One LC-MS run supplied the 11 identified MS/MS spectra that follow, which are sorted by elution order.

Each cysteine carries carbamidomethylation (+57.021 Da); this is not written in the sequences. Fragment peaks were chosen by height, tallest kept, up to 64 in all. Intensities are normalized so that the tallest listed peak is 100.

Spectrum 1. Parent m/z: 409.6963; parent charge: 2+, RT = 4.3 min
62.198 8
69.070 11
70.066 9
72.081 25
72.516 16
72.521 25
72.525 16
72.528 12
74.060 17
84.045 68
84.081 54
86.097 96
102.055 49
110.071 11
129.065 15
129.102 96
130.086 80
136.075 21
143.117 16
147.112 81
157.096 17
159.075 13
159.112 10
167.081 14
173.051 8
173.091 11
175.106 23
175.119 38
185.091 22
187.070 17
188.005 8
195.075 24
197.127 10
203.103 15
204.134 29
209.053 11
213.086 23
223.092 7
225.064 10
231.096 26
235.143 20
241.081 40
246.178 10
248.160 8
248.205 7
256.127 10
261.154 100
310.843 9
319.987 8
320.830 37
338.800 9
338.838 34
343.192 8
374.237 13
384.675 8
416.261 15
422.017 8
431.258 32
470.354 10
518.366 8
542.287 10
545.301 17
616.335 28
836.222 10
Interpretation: EEEGIGGK (confident, 99%)
Modifications: none; Molecular formula: C33H55N9O15; Monoisotopic mass: 817.3818 Da
Annotated peaks: [(261.154, "y3"), (86.097, "imm(L/I)"), (129.102, "y1-18"), (147.112, "y1"), (130.086, "y1-17"), (84.045, "imm(E-18)"), (84.081, "imm(K-17)"), (102.055, "a1"), (241.081, "b2-18"), (431.258, "y5"), (204.134, "y2"), (231.096, "a2"), (374.237, "y4"), (542.287, "y6-18")]

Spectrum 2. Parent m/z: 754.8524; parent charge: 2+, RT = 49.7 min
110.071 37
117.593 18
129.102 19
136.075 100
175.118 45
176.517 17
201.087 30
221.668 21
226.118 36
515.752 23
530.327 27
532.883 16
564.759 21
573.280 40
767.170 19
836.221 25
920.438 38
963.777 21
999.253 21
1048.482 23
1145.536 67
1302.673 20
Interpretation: EAYPQCTEILER (probable, 90%)
Modifications: only the fixed ones; Molecular formula: C64H101N17O23S; Monoisotopic mass: 1507.6977 Da
Annotated peaks: [(136.075, "imm(Y)"), (175.118, "y1"), (573.280, "y9(2+)"), (920.438, "y7"), (226.118, "internal PQ"), (201.087, "b2"), (530.327, "y4"), (515.752, "y8-18(2+)")]

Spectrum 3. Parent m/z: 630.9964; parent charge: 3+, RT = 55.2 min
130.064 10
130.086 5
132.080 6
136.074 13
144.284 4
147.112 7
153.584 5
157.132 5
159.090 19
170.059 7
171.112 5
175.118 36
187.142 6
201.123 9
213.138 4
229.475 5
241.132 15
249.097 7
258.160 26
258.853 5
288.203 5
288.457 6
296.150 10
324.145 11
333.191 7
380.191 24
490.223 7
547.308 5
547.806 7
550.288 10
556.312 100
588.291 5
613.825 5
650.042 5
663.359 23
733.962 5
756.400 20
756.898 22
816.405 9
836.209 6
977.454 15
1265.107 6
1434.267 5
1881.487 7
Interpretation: LEHWVDPSGTPIRLDR (probable, 90%)
Modifications: none; Molecular formula: C84H131N25O25; Monoisotopic mass: 1889.9748 Da
Annotated peaks: [(556.312, "y10(2+)"), (175.118, "y1"), (380.191, "b3"), (663.359, "y12(2+)"), (756.898, "y13(2+) 13C"), (756.400, "y13(2+)"), (159.090, "imm(W)"), (324.145, "internal HW"), (550.288, "y14(3+)"), (296.150, "internal HW-28"), (547.308, "y10-18(2+)"), (613.825, "y11(2+)")]

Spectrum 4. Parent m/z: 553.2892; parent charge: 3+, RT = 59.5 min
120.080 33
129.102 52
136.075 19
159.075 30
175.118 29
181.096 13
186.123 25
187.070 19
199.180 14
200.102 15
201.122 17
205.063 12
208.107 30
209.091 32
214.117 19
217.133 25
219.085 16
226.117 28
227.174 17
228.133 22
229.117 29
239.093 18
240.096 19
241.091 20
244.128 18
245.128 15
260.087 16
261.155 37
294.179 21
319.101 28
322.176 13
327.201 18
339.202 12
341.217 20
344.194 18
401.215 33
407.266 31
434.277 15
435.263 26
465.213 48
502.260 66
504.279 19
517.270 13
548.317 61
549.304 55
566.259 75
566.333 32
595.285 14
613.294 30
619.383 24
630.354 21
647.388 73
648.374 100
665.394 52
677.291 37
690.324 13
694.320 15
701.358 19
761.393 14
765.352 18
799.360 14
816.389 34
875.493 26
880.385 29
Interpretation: QPILNVLDAQTGM(+15.99)NK (confident, 99%)
Modifications: oxidation on M13; Molecular formula: C70H120N20O24S; Monoisotopic mass: 1656.8505 Da
Annotated peaks: [(648.374, "b6-17"), (566.259, "y5"), (647.388, "b6-18"), (502.260, "y5-64"), (548.317, "b5-18"), (549.304, "b5-17"), (665.394, "b6"), (129.102, "y1-18"), (465.213, "y4"), (261.155, "y2"), (677.291, "y6-17"), (401.215, "y4-64"), (209.091, "b2-17"), (566.333, "b5"), (208.107, "b2-18"), (159.075, "internal TG"), (229.117, "internal LD"), (880.385, "y8"), (226.117, "b2"), (875.493, "b8-18"), (435.263, "b4-17"), (186.123, "internal NV-28"), (228.133, "internal LN"), (341.217, "internal ILN"), (187.070, "internal DA"), (214.117, "internal NV"), (701.358, "y7-64"), (244.128, "y2-17"), (765.352, "y7"), (327.201, "internal LNV"), (344.194, "y3-64"), (201.122, "internal LD-28"), (227.174, "internal IL"), (694.320, "y6"), (200.102, "internal AQ"), (434.277, "b4-18"), (199.180, "internal IL-28"), (595.285, "y11-17(2+)"), (322.176, "b3-17"), (339.202, "b3"), (205.063, "internal GM(+15.99)")]

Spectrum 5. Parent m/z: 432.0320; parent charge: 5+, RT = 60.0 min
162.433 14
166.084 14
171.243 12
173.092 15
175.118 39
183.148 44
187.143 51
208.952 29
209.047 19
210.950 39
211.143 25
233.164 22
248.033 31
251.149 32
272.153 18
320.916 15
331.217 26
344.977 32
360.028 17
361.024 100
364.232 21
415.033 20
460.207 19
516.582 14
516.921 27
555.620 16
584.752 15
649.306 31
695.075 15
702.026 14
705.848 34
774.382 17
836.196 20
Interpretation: ATLPLLHLLQHCSEPDRR (probable, 90%)
Modifications: only the fixed ones; Molecular formula: C93H154N30O27S; Monoisotopic mass: 2155.1320 Da
Annotated peaks: [(175.118, "y1"), (705.848, "y11(2+)"), (649.306, "y10(2+)"), (331.217, "y2"), (364.232, "internal LLH"), (460.207, "y7(2+)"), (272.153, "y4(2+)"), (774.382, "y12(2+)"), (173.092, "b2"), (516.582, "y12(3+)")]

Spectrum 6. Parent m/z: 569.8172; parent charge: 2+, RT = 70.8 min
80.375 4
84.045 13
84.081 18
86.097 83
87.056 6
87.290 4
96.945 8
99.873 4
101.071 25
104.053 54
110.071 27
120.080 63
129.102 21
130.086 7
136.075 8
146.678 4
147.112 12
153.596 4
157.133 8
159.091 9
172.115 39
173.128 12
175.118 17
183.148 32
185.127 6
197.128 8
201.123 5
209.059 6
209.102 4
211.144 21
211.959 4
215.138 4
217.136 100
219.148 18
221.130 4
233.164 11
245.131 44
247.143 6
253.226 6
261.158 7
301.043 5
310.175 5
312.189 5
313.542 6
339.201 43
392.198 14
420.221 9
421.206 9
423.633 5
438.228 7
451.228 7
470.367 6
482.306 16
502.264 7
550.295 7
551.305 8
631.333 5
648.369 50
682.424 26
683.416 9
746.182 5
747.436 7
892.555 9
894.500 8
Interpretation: MLFVPLQYK (confident, 99%)
Modifications: none; Molecular formula: C56H87N11O12S; Monoisotopic mass: 1137.6256 Da
Annotated peaks: [(217.136, "a2"), (86.097, "imm(L/I)"), (120.080, "imm(F)"), (104.053, "imm(M)"), (648.369, "y5"), (245.131, "b2"), (339.201, "internal PLQ"), (183.148, "internal PL-28"), (101.071, "imm(Q)"), (129.102, "y1-18"), (211.144, "internal PL"), (84.081, "imm(K-17)"), (219.148, "internal FV-28"), (392.198, "b3"), (84.045, "imm(Q-17)"), (147.112, "y1"), (233.164, "internal LF-28"), (421.206, "y3-17"), (420.221, "y3-18"), (197.128, "internal VP"), (894.500, "y7"), (136.075, "imm(Y)"), (261.158, "internal LF"), (438.228, "y3"), (747.436, "y6"), (130.086, "y1-17"), (502.264, "internal PLQY"), (247.143, "internal FV"), (310.175, "y2")]

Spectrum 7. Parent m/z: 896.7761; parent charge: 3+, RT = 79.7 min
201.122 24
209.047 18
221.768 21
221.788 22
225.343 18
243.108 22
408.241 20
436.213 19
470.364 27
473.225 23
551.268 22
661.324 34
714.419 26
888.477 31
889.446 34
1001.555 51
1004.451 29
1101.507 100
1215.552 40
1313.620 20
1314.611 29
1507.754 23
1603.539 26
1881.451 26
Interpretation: KSTNVALSSIMGGQVNPDEVAHFMR (probable, 90%)
Modifications: none; Molecular formula: C114H186N34O37S2; Monoisotopic mass: 2687.3160 Da
Annotated peaks: [(1101.507, "y9"), (1001.555, "b10"), (1215.552, "y10"), (661.324, "y5"), (889.446, "y7"), (888.477, "b9"), (1314.611, "y11"), (1004.451, "y8"), (714.419, "b7"), (201.122, "internal LS"), (243.108, "internal GGQ"), (551.268, "y9(2+)"), (436.213, "y7-18(2+)")]

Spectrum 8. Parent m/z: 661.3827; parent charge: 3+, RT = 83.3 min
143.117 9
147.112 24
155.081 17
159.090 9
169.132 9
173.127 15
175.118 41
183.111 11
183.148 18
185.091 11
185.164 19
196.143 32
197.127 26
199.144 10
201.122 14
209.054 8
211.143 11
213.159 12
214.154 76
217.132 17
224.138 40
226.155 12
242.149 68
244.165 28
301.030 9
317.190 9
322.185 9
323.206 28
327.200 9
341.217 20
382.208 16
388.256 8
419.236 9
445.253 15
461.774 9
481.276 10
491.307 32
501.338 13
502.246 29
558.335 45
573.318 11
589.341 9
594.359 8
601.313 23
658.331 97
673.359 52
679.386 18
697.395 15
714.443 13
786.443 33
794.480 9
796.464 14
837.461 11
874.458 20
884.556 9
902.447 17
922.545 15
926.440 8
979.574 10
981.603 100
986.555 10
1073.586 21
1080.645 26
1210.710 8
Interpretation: VKNNLQVISSLIDLQAAR (confident, 99%)
Modifications: none; Molecular formula: C86H152N26O27; Monoisotopic mass: 1981.1320 Da
Annotated peaks: [(673.359, "y6"), (558.335, "y5"), (175.118, "y1"), (786.443, "y7"), (1073.586, "y10"), (679.386, "b6-18"), (445.253, "y4"), (697.395, "b6"), (796.464, "b7"), (211.143, "b2-17"), (986.555, "y9"), (317.190, "y3")]
Apparently also in the isolation window: QIVPGLNVLAGLK (2+, m/z 661.41): y1 147.112, b2 242.149, b3 341.217, y4 388.256, y5 501.338, y7 714.443, y9 884.556, y10 981.603

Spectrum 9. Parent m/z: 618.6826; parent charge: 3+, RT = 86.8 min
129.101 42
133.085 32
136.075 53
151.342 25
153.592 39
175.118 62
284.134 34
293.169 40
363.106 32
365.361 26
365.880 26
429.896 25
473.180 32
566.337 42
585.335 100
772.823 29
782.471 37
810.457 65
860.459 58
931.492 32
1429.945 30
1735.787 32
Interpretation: RPQLAPFLAGFAPEALR (probable, 90%)
Modifications: none; Molecular formula: C87H136N24O21; Monoisotopic mass: 1853.0312 Da
Annotated peaks: [(585.335, "y5"), (810.457, "b7"), (175.118, "y1"), (860.459, "y8"), (566.337, "b5"), (293.169, "y5(2+)"), (931.492, "y9")]

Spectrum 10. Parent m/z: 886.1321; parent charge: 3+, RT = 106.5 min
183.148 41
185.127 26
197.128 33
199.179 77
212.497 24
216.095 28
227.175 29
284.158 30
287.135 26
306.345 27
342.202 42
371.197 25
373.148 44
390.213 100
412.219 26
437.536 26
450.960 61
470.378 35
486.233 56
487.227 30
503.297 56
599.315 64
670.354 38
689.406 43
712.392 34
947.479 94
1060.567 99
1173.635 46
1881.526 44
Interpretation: LIDWALAMSPVSQALIEESVIGWK (probable, 90%)
Modifications: none; Molecular formula: C123H194N28O35S; Monoisotopic mass: 2655.3982 Da
Annotated peaks: [(390.213, "y3"), (1060.567, "y9"), (947.479, "y8"), (199.179, "a2"), (599.315, "b5"), (486.233, "internal IDWA"), (503.297, "y4"), (1173.635, "y10"), (373.148, "internal DWA"), (689.406, "y6"), (342.202, "b3"), (712.392, "b6"), (197.128, "internal PV"), (284.158, "internal SPV"), (227.175, "b2"), (216.095, "internal SQ"), (287.135, "internal SQA"), (412.219, "internal PVSQ"), (185.127, "internal AL")]

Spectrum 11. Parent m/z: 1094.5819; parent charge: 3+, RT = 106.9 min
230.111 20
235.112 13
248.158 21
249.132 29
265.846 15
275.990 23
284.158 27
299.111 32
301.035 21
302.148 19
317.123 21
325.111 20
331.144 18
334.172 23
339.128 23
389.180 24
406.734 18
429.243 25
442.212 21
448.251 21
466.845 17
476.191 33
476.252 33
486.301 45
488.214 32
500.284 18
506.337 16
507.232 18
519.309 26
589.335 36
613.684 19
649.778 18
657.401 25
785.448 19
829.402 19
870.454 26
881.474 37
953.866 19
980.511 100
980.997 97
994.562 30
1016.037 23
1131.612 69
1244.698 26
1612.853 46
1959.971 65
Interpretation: AASFVLLTSIFTAPGFADEVIHIYQATGLTK (probable, 90%)
Modifications: none; Molecular formula: C154H237N35O44; Monoisotopic mass: 3280.7384 Da
Annotated peaks: [(980.511, "y18(2+)"), (1131.612, "y10"), (881.474, "y8"), (589.335, "b6"), (476.252, "b5"), (488.214, "internal PGFAD"), (994.562, "y9"), (1244.698, "y11"), (519.309, "y5"), (1016.037, "y19(2+)"), (448.251, "a5"), (248.158, "y2"), (230.111, "b3"), (302.148, "internal PGF"), (785.448, "b8-18")]

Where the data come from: Material from Nitrospira moscoviensis was analysed. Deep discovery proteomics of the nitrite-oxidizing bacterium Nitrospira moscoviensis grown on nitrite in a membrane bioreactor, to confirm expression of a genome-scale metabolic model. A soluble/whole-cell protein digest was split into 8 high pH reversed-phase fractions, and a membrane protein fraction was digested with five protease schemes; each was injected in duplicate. The sample: run type: fraction series; strain: M-1; genome: NZ_CP011801.1; material: cells; medium: NOB mineral salts medium with nitrite; setting: membrane bioreactor, steady state; extract: soluble protein fraction, high pH reversed-phase fractionated; fraction: high pH fraction 8. Protease: trypsin. Measurements were performed with Q Exactive as the instrument.